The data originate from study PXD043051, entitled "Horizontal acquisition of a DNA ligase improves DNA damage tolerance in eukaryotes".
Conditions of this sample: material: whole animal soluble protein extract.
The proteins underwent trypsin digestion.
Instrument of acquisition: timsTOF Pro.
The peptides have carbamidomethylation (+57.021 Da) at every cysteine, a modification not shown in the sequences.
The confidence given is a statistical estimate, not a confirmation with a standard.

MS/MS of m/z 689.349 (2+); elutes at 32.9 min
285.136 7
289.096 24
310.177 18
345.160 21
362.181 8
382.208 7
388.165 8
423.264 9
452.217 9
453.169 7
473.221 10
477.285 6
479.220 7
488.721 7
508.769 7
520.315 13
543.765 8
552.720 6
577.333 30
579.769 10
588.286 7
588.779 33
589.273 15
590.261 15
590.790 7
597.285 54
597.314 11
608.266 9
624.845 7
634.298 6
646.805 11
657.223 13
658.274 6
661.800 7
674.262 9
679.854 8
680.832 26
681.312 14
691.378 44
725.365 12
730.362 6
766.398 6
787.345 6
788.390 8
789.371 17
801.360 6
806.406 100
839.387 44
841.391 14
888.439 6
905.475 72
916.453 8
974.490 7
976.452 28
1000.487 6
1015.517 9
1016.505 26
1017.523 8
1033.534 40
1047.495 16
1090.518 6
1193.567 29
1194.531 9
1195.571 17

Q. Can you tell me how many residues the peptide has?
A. Its length is 12 residues.

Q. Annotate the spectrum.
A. 289.096: CQ internal, 310.177: y2, 345.160: b3, 382.208: NGPI internal, 388.165: CQV internal, 423.264: y3, 473.221: b4, 520.315: y4, 577.333: y5, 588.286: y10-H2O^2, 588.779: y10-NH3^2, 597.285: y10^2, 680.832: precursor-NH3^2, 691.378: y6, 788.390: y7-H2O, 801.360: b7, 806.406: y7, 905.475: y8, 1015.517: y9-H2O, 1016.505: y9-NH3, 1033.534: y9, 1193.567: y10

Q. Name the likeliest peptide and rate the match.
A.
* AICQVDNGPIYK - 99%

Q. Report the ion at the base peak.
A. The ion at m/z 806.406 is y7, corresponding to the last 7 residues (DNGPIYK), charge 1+.

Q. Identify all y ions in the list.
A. y2, y3, y4, y5, y6, y7, y8, y9 and y10.